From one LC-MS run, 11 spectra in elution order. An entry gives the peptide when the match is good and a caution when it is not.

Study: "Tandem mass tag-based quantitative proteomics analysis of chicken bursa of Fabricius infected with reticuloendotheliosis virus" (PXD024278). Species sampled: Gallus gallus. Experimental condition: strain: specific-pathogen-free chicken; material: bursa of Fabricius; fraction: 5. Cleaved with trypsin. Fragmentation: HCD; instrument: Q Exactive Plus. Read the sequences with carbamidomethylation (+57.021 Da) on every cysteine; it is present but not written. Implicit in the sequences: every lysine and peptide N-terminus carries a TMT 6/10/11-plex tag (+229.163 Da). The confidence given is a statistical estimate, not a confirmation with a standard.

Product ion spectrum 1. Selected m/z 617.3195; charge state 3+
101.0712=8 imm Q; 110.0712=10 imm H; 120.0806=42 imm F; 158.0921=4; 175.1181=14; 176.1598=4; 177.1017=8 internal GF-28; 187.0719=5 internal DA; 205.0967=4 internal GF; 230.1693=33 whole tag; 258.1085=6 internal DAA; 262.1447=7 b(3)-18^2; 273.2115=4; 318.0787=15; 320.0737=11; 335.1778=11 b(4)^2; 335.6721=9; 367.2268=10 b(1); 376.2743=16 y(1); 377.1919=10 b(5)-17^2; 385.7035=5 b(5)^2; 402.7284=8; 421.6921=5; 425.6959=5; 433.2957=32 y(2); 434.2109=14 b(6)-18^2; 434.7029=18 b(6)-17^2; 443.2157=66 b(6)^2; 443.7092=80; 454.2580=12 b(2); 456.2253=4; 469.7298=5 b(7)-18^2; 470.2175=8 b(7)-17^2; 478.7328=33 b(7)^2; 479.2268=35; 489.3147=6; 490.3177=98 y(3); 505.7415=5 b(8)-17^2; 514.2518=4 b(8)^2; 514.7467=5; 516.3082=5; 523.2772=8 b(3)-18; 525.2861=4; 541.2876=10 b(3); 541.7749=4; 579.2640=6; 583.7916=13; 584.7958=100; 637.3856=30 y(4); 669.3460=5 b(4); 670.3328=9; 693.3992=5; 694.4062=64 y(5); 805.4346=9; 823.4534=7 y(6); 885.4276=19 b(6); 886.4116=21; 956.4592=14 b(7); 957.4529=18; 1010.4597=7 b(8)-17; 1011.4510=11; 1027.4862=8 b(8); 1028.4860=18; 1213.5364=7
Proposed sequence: HSSQTDAAQ[Deamidated]GFGGK
Estimated probability: 0.85
Bond coverage: 13 of 13

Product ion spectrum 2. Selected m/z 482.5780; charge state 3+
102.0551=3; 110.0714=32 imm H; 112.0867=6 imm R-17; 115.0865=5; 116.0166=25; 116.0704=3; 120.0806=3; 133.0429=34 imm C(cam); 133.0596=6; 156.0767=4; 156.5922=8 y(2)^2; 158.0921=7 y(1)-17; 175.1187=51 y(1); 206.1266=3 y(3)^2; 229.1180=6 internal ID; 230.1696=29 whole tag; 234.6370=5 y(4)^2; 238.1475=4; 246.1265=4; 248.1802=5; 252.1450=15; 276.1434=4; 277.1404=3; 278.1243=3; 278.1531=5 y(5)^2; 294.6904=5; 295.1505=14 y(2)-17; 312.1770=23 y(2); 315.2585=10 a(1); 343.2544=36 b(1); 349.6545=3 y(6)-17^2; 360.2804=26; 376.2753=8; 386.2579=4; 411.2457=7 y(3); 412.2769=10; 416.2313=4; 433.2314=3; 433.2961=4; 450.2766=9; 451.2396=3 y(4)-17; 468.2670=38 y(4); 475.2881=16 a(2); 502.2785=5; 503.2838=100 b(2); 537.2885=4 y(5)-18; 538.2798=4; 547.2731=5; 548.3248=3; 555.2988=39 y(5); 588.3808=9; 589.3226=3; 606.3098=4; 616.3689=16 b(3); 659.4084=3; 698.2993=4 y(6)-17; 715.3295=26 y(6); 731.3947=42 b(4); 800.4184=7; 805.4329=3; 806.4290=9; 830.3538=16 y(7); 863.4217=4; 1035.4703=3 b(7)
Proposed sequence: LCIDCSGVHR
Estimated probability: 0.99
Bond coverage: 9 of 9 | Organism: Gallus gallus

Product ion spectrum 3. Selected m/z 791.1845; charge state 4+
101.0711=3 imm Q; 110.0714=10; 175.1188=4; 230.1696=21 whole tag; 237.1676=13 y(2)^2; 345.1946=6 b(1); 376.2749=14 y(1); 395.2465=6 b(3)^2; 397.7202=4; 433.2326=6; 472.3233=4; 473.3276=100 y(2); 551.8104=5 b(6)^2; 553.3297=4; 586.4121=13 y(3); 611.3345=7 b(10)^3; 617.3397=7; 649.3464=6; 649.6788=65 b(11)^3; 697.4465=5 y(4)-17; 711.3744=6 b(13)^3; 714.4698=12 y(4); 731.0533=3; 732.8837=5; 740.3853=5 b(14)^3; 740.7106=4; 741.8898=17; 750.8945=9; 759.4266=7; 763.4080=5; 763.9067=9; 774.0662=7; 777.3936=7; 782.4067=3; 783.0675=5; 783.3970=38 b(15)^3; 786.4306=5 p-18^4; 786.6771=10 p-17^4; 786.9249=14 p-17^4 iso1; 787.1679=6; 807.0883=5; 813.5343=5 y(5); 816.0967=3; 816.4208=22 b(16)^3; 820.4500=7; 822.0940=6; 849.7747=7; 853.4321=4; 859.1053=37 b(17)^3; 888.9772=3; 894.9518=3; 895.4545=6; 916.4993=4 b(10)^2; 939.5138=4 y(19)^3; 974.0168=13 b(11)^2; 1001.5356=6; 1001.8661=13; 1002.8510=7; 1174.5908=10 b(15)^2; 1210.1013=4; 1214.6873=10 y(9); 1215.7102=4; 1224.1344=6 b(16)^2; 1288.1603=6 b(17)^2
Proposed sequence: DSKPSEENKEN[Deamidated]GQSEVQLPK selected as M+1
Estimated probability: 0.85
Bond coverage: 12 of 19 | Organism: Gallus gallus

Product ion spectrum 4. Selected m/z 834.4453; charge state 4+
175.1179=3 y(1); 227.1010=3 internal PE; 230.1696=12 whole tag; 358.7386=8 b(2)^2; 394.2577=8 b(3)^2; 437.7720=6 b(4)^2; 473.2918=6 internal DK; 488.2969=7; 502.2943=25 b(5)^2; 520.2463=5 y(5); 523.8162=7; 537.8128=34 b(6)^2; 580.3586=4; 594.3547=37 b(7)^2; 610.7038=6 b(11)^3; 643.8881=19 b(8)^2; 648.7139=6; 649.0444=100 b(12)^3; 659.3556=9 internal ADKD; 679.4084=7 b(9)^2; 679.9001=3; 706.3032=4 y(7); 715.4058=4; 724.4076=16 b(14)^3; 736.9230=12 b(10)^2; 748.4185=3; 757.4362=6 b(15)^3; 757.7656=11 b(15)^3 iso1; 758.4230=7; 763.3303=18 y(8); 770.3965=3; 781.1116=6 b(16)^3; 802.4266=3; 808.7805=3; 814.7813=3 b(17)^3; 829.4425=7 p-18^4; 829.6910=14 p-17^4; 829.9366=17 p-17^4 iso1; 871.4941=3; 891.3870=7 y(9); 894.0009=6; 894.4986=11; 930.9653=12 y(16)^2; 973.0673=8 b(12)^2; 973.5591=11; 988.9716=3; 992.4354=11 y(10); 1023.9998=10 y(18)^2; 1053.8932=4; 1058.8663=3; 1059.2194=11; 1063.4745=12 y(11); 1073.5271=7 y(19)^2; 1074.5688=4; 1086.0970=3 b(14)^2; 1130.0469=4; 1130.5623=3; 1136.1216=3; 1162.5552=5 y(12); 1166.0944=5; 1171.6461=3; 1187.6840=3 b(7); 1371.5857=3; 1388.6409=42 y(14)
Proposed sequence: KEASEALVADKDPEVATQGGENSSGR selected as M+2
Estimated probability: 0.99
Bond coverage: 19 of 25 | Organism: Gallus gallus

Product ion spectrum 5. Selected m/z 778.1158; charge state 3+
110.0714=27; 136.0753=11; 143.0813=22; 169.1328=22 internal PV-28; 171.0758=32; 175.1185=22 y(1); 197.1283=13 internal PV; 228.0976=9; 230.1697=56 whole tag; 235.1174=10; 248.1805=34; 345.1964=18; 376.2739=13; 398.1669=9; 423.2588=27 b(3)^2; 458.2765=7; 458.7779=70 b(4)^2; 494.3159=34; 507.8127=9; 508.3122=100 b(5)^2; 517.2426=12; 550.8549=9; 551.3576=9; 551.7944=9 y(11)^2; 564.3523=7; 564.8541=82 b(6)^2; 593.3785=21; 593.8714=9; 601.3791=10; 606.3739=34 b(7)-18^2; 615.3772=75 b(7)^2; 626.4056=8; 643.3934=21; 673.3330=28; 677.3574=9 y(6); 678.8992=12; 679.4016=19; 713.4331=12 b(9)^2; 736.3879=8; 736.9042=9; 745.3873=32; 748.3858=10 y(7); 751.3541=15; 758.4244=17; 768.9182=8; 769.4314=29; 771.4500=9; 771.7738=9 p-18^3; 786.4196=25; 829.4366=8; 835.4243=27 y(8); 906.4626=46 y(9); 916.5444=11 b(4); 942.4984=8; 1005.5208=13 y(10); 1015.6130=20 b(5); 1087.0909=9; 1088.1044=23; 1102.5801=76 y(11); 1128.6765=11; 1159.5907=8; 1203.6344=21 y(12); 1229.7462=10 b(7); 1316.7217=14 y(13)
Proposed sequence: EKEAVITPVASATQSVSR selected as M+1
Estimated probability: 0.99
Bond coverage: 11 of 17 | Organism: Gallus gallus

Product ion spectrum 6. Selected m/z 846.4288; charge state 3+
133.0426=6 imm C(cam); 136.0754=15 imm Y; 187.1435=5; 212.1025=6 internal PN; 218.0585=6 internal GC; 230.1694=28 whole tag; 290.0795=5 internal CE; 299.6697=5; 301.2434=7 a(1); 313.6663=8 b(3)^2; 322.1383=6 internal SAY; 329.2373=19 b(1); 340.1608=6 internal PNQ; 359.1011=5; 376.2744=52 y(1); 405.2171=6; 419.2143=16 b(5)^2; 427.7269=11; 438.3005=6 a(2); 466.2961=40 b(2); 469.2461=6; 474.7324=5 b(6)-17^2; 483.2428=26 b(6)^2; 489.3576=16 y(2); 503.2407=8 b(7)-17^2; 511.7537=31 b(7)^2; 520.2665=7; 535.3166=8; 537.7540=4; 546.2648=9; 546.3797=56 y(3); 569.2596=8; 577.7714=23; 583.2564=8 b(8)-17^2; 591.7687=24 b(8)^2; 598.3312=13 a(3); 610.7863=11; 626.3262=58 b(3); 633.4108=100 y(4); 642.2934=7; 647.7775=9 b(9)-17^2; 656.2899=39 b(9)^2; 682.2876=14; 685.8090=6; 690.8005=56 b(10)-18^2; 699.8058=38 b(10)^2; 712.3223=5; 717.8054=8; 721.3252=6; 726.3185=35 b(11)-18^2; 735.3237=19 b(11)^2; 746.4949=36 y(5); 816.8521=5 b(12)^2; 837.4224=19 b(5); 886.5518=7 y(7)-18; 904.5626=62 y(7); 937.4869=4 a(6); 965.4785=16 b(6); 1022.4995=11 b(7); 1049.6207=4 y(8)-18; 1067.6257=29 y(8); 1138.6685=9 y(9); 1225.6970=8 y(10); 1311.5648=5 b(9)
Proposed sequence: VHCPNQGCESAYGTLSGLK selected as M+1
Estimated probability: 0.99
Bond coverage: 16 of 18 | Organism: Gallus gallus

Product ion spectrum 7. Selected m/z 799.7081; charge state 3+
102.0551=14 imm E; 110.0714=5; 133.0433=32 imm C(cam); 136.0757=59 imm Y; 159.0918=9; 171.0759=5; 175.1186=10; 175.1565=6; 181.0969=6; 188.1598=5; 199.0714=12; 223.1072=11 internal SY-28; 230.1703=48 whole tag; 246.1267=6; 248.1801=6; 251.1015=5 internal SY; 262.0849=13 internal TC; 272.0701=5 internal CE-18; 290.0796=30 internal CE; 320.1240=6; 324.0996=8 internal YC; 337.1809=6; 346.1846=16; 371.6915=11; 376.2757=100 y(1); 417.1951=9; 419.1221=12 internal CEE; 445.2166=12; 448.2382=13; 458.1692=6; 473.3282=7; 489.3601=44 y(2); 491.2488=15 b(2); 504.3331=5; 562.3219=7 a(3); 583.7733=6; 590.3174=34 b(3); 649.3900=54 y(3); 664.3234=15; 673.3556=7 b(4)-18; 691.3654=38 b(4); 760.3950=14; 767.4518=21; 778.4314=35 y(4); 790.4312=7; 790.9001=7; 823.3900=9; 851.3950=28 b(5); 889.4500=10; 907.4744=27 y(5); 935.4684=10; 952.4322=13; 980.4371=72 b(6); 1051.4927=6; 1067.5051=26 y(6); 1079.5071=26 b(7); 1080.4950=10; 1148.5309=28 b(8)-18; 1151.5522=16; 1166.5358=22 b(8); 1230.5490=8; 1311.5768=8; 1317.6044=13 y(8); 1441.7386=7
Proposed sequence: TCVTCEVSYCEECLK selected as M+1
Estimated probability: 0.99
Bond coverage: 13 of 14

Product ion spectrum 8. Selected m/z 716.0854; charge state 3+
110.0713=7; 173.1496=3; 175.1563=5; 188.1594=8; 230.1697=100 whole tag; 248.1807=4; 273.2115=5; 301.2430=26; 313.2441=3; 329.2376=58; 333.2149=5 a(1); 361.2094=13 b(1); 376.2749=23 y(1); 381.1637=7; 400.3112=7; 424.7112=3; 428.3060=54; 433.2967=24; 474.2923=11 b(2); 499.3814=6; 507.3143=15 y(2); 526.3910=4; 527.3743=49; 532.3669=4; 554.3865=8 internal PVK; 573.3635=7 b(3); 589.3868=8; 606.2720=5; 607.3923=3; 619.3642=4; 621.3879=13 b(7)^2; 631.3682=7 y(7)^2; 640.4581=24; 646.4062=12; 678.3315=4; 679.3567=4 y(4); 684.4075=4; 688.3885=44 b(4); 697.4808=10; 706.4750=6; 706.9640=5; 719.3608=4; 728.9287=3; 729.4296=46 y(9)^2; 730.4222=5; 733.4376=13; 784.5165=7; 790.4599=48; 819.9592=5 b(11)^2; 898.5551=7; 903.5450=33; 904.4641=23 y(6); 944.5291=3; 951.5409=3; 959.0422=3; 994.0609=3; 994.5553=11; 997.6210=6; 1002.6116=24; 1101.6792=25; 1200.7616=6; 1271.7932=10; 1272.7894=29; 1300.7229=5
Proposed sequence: MIVDPVKPQGDMK selected as M+1
Estimated probability: 0.99
Bond coverage: 9 of 12

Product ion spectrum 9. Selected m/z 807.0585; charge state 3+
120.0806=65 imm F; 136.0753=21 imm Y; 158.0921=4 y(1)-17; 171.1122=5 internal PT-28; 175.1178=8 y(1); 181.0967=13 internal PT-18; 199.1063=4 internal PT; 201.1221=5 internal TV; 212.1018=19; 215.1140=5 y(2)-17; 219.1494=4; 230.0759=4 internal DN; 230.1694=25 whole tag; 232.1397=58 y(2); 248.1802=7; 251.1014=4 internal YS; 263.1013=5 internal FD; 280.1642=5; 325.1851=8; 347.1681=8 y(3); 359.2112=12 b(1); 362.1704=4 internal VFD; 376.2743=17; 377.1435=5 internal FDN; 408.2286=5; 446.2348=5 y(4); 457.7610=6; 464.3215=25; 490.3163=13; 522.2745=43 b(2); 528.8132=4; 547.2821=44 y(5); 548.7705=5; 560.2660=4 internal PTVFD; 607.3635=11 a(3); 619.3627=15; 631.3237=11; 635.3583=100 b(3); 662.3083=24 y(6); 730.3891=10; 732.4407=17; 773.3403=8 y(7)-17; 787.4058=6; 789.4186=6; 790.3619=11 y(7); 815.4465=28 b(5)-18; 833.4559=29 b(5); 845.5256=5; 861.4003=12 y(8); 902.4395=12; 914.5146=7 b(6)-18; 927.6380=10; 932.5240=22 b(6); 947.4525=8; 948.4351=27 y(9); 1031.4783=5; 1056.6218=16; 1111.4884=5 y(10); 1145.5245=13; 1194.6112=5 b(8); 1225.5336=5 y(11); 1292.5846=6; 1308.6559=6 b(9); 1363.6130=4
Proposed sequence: EYIPTVFDNYSAQN[Deamidated]TVDGR
Estimated probability: 0.99
Bond coverage: 16 of 18 | Organism: Gallus gallus

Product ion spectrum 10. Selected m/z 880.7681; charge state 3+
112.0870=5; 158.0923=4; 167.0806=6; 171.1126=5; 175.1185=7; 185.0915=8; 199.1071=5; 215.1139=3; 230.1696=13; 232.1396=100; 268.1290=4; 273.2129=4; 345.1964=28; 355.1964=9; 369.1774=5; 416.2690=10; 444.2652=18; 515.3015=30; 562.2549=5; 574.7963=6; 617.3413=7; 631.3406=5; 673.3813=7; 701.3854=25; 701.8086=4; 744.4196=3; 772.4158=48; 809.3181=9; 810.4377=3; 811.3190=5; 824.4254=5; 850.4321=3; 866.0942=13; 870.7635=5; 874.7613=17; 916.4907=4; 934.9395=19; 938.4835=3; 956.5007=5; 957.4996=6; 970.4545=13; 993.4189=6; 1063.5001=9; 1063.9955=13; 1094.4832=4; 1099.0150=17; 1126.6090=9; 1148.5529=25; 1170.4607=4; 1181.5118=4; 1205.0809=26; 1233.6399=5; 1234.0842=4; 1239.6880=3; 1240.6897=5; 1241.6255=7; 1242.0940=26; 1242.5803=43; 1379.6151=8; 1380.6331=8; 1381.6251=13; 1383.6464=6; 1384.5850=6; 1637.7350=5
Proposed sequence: unidentified

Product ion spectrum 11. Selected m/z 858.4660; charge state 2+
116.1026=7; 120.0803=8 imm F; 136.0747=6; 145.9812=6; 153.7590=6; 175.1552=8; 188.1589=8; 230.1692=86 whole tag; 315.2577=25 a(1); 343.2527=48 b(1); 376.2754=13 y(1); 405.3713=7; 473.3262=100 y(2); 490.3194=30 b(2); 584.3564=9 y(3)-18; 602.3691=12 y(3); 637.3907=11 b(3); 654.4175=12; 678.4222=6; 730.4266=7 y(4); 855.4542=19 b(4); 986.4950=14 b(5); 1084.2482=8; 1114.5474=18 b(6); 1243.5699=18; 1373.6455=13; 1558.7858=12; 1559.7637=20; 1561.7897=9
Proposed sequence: LFFW[Dioxidation]MQEPK
Estimated probability: 0.90
Bond coverage: 8 of 8 | Organism: Gallus gallus